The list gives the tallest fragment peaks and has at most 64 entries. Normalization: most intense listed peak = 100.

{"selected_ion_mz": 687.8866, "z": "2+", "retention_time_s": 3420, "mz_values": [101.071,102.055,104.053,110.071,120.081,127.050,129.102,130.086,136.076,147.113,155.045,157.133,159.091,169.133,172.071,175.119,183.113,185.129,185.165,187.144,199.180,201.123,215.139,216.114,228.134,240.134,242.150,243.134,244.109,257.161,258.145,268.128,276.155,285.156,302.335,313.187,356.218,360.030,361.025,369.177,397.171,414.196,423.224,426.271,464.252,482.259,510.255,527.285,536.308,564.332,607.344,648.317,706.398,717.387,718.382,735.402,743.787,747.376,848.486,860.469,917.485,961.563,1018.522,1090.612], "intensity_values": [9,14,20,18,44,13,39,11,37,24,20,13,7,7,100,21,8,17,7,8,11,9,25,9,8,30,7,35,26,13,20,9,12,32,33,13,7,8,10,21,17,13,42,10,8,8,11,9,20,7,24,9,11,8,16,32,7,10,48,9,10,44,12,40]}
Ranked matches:
1) GNLELIQALFEK	99%
Mods: none
Elemental formula: C63H103N15O19
Precursor error: +2.3 ppm
Share of listed intensity explained: 67%
Protein match: Ankyrin repeat protein (QR46_4177, A0A132NQ14)
Taxon: Giardia duodenalis
Order not shown by the fragments: G1-N2
Assigned peaks:
147.11  y1
276.16  y2
423.22  y3
536.31  y4
607.34  y5
735.40  y6
848.49  y7
961.56  y8
1090.61  y9
172.07  b2
285.16  b3
414.20  b4
527.29  b5
129.10  y1-18
130.09  y1-17
258.15  y2-18
717.39  y6-18
718.38  y6-17
155.05  b2-17
268.13  b3-17
397.17  b4-17
510.26  b5-17
257.16  a3
157.13  internal AL-28
185.13  internal AL
215.14  internal LE-28
228.13  internal NL
242.15  internal IQ
243.13  internal LE
313.19  internal IQA
356.22  internal LEL
426.27  internal LIQA
101.07  imm Q
102.06  imm E
120.08  imm F

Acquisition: Origin (species): Giardia duodenalis assemblage B. Sample details: strain: WBC6; material: trophozoites; genotype: wild type (untransfected); medium: modified TYI-S-33. enzyme=trypsin. The instrument was Q Exactive HF, and the fragmentation method was HCD.